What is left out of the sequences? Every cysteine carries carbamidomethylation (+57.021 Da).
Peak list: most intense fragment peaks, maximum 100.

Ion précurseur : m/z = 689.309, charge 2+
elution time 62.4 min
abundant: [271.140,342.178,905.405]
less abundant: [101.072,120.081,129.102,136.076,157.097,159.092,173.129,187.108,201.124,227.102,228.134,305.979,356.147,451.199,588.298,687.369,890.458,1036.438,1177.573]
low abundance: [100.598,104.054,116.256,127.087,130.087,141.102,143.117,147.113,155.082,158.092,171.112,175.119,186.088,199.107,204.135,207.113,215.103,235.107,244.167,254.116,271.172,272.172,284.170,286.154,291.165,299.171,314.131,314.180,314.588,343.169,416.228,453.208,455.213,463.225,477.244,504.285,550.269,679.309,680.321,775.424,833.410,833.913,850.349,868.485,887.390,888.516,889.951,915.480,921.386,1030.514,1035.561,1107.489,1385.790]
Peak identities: 147.113 y1; 204.135 y2; 291.165 y3; 451.199 y4; 550.269 y5; 679.309 y6; 905.405 y8; 453.208 y8²⁺; 1036.438 y9; 1107.489 y10; 157.097 b1; 271.140 b2; 342.178 b3; 130.087 y1-NH3; 187.108 y2-NH3; 887.390 y8-H2O; 254.116 b2-NH3; 455.213 b4-H2O; 129.102 a1; 314.180 a3; 158.092 internal-NA-CO; 186.088 internal-NA; 199.107 internal-PE-CO; 227.102 internal-PE; 356.147 internal-PEE; 104.054 immonium M
Proposed sequence: (carb)-LNAMPEEVCSGK (prob. 90%)
Elemental formula: C55H92N16O21S2
Matched intensity: 55%
Bond coverage: 10 of 11
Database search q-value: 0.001
Organism: Clostridioides difficile
Residues whose order the peaks leave open: P5-E6

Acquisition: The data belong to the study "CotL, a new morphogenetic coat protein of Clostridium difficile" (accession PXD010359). The sample comes from Clostridioides difficile 630. The sample: strain: 630; material: spores; extract: total spore proteins, urea 8 M. The digest was prepared with trypsin. Acquired on Q Exactive HF with HCD.